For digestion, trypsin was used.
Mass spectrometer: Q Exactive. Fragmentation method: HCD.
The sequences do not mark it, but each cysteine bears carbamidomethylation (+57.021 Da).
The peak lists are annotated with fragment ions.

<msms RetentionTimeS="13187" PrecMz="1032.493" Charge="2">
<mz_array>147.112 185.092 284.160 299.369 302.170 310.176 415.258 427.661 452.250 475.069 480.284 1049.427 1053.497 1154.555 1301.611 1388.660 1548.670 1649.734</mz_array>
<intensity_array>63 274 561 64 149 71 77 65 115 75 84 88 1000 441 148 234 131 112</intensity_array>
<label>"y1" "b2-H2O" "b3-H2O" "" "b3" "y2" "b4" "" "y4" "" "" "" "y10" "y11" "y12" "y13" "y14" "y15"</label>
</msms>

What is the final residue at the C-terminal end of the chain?
Residue: lysine (K).

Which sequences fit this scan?
TTVITCSFTPGSCSLAAYK
Match confidence: confident